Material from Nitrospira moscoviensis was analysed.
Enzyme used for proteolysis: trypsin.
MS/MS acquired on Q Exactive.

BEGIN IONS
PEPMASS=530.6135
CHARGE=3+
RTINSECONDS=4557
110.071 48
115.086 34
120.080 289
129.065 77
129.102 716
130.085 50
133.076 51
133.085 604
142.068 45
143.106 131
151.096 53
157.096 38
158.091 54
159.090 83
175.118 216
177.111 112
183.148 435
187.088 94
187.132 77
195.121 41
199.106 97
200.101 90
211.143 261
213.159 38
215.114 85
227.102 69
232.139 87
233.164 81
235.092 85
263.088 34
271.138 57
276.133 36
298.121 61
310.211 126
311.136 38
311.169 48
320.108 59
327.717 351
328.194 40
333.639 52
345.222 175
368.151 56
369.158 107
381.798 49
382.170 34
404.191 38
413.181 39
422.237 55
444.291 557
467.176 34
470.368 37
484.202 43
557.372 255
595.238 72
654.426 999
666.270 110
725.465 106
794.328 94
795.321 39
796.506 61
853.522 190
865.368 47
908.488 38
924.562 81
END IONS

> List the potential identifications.
MMGFQAAGAAPIVLGR (prob. 99%)

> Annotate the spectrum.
{"175.12": "y1", "232.14": "y2", "345.22": "y3", "444.29": "y4", "557.37": "y5", "654.43": "y6", "327.72": "y6^2", "725.47": "y7", "796.51": "y8", "853.52": "y9", "924.56": "y10", "263.09": "b2", "320.11": "b3", "467.18": "b4", "595.24": "b5", "666.27": "b6", "794.33": "b8", "865.37": "b9", "158.09": "y1-17", "215.11": "y2-17", "328.19": "y3-17", "235.09": "a2", "129.07": "internal AG", "183.15": "internal PI-28", "200.10": "internal QA", "211.14": "internal PI", "213.16": "internal IV", "271.14": "internal QAA", "276.13": "internal FQ", "310.21": "internal PIV", "404.19": "internal GFQA", "120.08": "imm(F)"}

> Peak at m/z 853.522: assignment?
m/z 853.522 is due to y9, that is, the last 9 residues (GAAPIVLGR), charge 1+.

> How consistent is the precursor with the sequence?
m/z (calc) = 530.6145; error = -2.0 ppm.

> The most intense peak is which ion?
What appears at m/z 654.426 is y6, namely the last 6 residues (PIVLGR), charge 1+.